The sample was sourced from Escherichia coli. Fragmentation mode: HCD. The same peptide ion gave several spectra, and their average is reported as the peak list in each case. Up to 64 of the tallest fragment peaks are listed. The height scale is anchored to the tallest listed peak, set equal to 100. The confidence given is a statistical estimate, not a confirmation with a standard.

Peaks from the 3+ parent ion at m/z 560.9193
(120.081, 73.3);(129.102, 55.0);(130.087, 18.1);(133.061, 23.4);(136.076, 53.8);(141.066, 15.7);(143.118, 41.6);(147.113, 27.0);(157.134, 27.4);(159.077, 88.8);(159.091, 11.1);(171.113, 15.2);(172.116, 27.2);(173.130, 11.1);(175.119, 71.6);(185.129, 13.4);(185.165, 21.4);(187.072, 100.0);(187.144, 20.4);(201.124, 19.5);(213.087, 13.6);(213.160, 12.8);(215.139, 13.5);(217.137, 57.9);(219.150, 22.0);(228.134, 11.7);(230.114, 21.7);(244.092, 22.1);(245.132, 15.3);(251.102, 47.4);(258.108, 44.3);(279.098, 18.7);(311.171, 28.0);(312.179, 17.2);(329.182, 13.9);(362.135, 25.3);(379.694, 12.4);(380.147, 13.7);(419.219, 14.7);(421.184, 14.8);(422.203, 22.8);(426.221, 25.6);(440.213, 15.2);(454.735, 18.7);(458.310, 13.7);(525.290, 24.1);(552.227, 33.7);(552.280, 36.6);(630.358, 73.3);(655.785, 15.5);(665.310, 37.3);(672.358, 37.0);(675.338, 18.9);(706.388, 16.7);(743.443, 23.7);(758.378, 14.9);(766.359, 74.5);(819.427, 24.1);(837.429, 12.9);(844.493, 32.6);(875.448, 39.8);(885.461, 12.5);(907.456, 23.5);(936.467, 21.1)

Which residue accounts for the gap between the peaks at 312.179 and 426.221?
The residue matching the gap of 114.042 is asparagine (N), residue mass 114.043.

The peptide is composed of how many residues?
It contains 14 residues.

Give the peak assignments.
m/z 120.081: immonium F
m/z 159.077: a2
m/z 175.119: y1
m/z 187.072: b2
m/z 230.114: a3
m/z 258.108: b3
m/z 312.179: y2
m/z 362.135: internal LSC[Carboxymethyl]
m/z 426.221: y3
m/z 440.213: b5-H2O
m/z 525.290: y4
m/z 655.785: y10++
m/z 672.358: y5
m/z 819.427: y6

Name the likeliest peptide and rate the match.
DAALSC[Carboxymethyl]DQFFVNHR
Reliability: very strong, 99%
Other candidates: -

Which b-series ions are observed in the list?
b2 and b3.